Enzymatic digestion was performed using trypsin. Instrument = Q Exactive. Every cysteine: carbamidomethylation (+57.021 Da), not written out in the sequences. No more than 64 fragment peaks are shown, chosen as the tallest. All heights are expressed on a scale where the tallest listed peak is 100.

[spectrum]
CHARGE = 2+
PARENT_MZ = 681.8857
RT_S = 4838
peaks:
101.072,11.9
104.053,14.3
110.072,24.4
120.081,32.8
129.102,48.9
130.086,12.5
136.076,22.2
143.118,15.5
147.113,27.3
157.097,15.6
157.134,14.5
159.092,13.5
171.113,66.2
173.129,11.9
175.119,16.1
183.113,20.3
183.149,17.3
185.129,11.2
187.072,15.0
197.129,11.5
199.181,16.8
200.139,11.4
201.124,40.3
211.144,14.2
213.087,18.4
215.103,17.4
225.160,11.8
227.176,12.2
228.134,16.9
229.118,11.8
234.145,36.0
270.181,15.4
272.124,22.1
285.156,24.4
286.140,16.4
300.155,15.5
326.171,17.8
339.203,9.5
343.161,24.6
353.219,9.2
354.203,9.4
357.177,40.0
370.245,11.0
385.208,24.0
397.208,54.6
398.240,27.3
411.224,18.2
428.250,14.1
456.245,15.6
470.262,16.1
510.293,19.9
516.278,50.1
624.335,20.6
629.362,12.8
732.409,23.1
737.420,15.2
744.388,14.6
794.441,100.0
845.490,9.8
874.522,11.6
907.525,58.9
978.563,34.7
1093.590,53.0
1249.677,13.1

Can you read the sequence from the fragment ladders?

At charge 2+, a precursor m/z of 681.8857 gives a neutral mass of 1361.757 Da.

y ladder as read from the C-terminus, with water plus a proton (19.018) as the base:
y1 147.113: +128.095 = K
y2 234.145: +87.032 = S
y3 397.208: +163.063 = Y
y4 510.293: +113.085 = L/I
y5 624.335: +114.042 = N
y6 737.420: +113.085 = L/I
y7 794.441: +57.021 = G
y8 907.525: +113.084 = L/I
y9 978.563: +71.038 = A
y10 1093.590: +115.027 = D
y(n) 1249.677: +156.087 = a gap consistent with R, or G + V
MH+ minus the last y ion: 113.09 = L/I

b ions in order from the N-terminus, measured from a proton (1.007):
b2 171.113: +170.106 = a gap consistent with A + V, or G + L/I
b3 270.181: +99.068 = V
b4 385.208: +115.027 = D
b5 456.245: +71.037 = A

Across the two ladders, b 171.113 to the complement of y 1249.677: 57.02 = G

We match the spectrum to LGVDALGLNIYSK, calculated mass 1361.755 Da. The masses do not tell L from I, so that choice is not read from the ladders.

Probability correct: 99%
Marked peaks:
y1-18: 129.10
y1-17: 130.09
Imm-Y: 136.08
a2: 143.12
y1: 147.11
internal GV: 157.10
internal AL-28: 157.13
b2: 171.11
internal AL: 185.13
internal DA: 187.07
internal LN-28: 200.14
internal VD: 215.10
internal LN: 228.13
y2: 234.15
b3: 270.18
internal GVD: 272.12
internal GLN: 285.16
internal VDA: 286.14
internal DAL: 300.16
internal GVDA: 343.16
internal DALG: 357.18
b4: 385.21
y3: 397.21
internal LGLN: 398.24
a5: 428.25
b5: 456.25
y4: 510.29
y5: 624.34
y6: 737.42
y7: 794.44
y8: 907.53
y9: 978.56
y10: 1093.59
y12: 1249.68